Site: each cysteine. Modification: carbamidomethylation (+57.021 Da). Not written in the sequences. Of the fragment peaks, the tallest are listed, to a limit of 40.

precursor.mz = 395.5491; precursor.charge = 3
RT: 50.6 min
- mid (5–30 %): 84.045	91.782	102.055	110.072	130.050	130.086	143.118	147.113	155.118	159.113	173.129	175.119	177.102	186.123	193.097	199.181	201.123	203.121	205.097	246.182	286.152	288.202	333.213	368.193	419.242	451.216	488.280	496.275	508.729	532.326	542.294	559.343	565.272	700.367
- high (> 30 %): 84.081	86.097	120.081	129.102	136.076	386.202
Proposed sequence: KGEAVGFYSVK
Confidence in the match: 99%
Share of listed intensity explained: 59% | Source protein: Soluble lamin-associated protein of 75 kDa (Fam169a, Q5XG69)
Marked peaks: E-H2O immonium (84.045) | K-NH3 immonium (84.081) | E immonium (102.055) | F immonium (120.081) | y1-H2O (129.102) | y1-NH3 (130.086) | Y immonium (136.076) | y1 (147.113) | internal-GF-CO (177.102) | b2 (186.123) | internal-GF (205.097) | y2 (246.182) | y3 (333.213) | b4-H2O (368.193) | b4 (386.202) | y4 (496.275) | b6 (542.294) | y6 (700.367)

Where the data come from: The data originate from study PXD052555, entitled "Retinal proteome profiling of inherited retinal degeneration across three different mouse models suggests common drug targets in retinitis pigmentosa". The sample is from Mus musculus. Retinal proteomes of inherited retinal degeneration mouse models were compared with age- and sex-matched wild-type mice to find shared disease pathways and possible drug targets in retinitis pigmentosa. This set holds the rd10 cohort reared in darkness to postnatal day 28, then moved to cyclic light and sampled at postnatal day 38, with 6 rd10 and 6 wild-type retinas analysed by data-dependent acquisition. Sample details: material: retina; genotype: Pde6b rd10 homozygous; health: retinitis pigmentosa model; time: postnatal day 38; setting: dark rearing to postnatal day 28, then cyclic light rearing for 9 days; sex: male. Proteolytic enzyme: trypsin. Note that the data were acquired on Q Exactive with HCD fragmentation.